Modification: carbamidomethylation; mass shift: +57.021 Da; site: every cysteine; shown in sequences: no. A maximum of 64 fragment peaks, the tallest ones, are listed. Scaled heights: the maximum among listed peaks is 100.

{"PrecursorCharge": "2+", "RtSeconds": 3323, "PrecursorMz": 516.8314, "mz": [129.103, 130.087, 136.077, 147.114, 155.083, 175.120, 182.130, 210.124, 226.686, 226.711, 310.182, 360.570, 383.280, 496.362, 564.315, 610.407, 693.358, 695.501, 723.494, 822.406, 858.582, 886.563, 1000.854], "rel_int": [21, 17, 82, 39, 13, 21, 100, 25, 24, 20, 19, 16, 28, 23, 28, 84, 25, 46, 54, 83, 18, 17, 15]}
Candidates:
1. RLLINLYK (0.99)
PTMs: none; Elemental formula: C49H85N13O11; Monoisotopic mass: 1031.6492 Da; Share of listed intensity explained: 53%; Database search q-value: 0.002; Protein: Nucleolar protein 11 (NOL11, Q9H8H0); Protein positions: 669-676; Organism: Homo sapiens; Observed mass: 1031.648 Da; Residues the ladder does not order: R1-L3
Explained peaks: 147.114 -> y1; 310.182 -> y2; 383.280 -> b3; 496.362 -> b4; 610.407 -> b5; 723.494 -> b6; 886.563 -> b7; 129.103 -> y1-H2O; 130.087 -> y1-NH3; 695.501 -> a6; 136.077 -> Y immonium

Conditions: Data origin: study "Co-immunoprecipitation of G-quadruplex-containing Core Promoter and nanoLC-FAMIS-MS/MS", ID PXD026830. Species: Homo sapiens. Sample details: strain: HEK293T; material: nuclear extract; extract: pull-down with biotinylated G4-containing core promoter DNA; treatment: TMPyP4; dose: 20 µM. Protein cleavage by trypsin. Fragmentation was carried out by HCD, with Orbitrap Exploris 480 as the instrument.